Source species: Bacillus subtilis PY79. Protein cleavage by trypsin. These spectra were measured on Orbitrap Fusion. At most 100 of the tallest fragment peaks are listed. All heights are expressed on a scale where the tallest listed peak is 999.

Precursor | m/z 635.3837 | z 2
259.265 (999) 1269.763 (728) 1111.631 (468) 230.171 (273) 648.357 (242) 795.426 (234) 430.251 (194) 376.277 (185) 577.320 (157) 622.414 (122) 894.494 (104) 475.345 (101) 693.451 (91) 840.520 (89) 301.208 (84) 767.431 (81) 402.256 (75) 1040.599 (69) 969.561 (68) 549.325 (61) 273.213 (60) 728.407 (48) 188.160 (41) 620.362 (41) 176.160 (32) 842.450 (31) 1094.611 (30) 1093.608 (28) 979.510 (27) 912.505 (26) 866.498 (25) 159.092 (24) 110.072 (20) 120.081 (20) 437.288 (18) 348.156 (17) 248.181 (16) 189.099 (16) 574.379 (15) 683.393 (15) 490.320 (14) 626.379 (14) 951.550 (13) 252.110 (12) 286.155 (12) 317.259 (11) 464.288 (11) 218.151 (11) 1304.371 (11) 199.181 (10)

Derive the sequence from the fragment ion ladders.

The precursor's neutral mass is 1268.753 Da, given m/z 635.3837 and charge 2+.

y ions: C-terminus first, starting mass water plus a proton (19.018):
y1 376.277: +357.259 = K(+229.16)
y2 475.345: +99.068 = V
y3 622.414: +147.069 = F
y4 693.451: +71.037 = A
y5 840.520: +147.069 = F
y6 969.561: +129.041 = E
Remaining mass between the last y ion and MH+: 300.20 = A with the terminal +229.16

b series, N-terminal end first, starting from the mass of a proton (1.007):
b1 301.208: +300.201 = A with the terminal +229.16
b2 430.251: +129.043 = E
b3 577.320: +147.069 = F
b4 648.357: +71.037 = A
b5 795.426: +147.069 = F
b6 894.494: +99.068 = V
Last b ion to whole peptide (MH+, less water): 357.26 = K(+229.16)

The peptide in the match is (+229.16)-AEFAFVK(+229.16), at 1268.753 Da by calculation.

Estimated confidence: almost certain
Matched peaks: immonium F = 120.081 | cleaved tag = 230.171 | a1 = 273.213 | b1 = 301.208 | internal EFA = 348.156 | y1 = 376.277 | a2 = 402.256 | b2 = 430.251 | y2 = 475.345 | a3 = 549.325 | b3 = 577.320 | a4 = 620.362 | y3 = 622.414 | prec-18^2 = 626.379 | b4 = 648.357 | y4 = 693.451 | a5 = 767.431 | b5 = 795.426 | y5 = 840.520 | a6 = 866.498 | b6 = 894.494 | y6-18 = 951.550 | y6 = 969.561 | prec = 1269.763